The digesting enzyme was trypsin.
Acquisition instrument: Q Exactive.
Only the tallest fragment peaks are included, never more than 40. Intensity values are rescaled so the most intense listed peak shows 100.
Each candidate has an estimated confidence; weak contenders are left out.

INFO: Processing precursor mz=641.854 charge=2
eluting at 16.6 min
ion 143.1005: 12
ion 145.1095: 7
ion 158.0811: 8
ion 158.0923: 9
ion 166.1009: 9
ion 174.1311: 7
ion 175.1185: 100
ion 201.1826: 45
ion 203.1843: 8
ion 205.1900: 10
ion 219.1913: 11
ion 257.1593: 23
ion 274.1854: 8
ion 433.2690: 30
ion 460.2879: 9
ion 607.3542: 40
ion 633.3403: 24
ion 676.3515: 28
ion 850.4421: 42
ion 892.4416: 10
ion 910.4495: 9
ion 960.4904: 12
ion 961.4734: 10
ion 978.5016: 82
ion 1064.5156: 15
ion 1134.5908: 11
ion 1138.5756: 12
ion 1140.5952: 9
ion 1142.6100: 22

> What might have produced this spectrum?
1) [+304.2054]-QNEFSVVR | 99%

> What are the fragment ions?
158.0923 y1-NH3
175.1185 y1
257.1593 y2-NH3
274.1854 y2
433.2690 b1
460.2879 y4
607.3542 y5
633.3403 prec-NH3++
676.3515 b3
850.4421 y7
892.4416 b5-H2O
910.4495 b5

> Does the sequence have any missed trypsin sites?
No missed cleavages.

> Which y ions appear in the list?
y1, y2, y4, y5 and y7.